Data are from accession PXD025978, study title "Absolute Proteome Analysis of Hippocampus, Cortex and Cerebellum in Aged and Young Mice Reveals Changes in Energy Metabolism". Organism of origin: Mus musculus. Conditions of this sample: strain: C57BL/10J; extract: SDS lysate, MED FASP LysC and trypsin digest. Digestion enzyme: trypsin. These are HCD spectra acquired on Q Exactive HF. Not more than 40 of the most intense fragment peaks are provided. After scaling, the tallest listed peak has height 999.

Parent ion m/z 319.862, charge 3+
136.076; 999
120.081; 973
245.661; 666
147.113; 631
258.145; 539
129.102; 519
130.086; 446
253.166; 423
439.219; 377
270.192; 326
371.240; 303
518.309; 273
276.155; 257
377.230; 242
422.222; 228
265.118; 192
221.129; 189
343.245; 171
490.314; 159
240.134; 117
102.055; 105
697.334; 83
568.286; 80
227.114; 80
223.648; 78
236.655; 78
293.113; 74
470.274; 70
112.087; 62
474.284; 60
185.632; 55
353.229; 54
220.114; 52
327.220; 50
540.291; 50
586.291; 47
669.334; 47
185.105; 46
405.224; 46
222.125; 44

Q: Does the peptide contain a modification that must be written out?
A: Nope.

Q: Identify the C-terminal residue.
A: K, that is, lysine.

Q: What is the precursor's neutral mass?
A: M = (m/z − 1.00728) × 3 = 956.564 Da.

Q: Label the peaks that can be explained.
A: 147.11 -> y1, 276.16 -> y2, 270.19 -> b2, 470.27 -> b4, 129.10 -> y1-H2O, 130.09 -> y1-NH3, 258.15 -> y2-H2O, 253.17 -> b2-NH3, 102.06 -> immonium E, 112.09 -> immonium R-NH3

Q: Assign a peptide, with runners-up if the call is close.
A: LRAELVEK, confident, 99%
Probably co-isolated: LRTFYEK/3 at m/z 319.51, with 371.24 -> b3, 439.22 -> y3, 518.31 -> b4, 586.29 -> y4